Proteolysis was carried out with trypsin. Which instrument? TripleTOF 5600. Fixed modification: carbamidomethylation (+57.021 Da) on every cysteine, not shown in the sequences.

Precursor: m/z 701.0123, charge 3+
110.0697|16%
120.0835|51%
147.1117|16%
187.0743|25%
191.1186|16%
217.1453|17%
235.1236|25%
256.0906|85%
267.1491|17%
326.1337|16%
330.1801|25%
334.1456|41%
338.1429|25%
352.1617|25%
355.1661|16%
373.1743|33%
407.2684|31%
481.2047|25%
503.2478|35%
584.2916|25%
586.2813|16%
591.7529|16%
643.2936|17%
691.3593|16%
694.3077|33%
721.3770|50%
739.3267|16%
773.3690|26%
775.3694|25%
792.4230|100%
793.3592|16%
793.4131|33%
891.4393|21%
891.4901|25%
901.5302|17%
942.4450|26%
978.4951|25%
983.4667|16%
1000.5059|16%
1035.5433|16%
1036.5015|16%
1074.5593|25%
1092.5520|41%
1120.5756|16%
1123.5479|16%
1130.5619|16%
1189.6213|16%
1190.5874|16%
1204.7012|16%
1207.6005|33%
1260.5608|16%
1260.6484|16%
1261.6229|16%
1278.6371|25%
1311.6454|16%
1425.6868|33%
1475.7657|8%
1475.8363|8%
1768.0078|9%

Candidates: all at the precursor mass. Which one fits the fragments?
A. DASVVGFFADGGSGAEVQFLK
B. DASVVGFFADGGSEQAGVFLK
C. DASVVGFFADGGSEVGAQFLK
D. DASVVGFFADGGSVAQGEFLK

D - DASVVGFFADGGSVAQGEFLK. Matched b and y ions stand at 10 for A, 10 for B, 10 for C and 12 for D.

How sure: confident, 99%
Ion assignments:
ion	m/z
y1	147.1117
y3	407.2684
y6	721.3770
y7	792.4230
y8	891.4901
y10	1035.5433
y11	1092.5520
y12	1207.6005
y13	1278.6371
y14	1425.6868
b2	187.0743
b4	373.1743
y11-H2O	1074.5593
y12-NH3	1190.5874
y13-NH3	1261.6229
b3-H2O	256.0906
b4-H2O	355.1661
GFF internal	352.1617
FFAD internal	481.2047
imm F	120.0835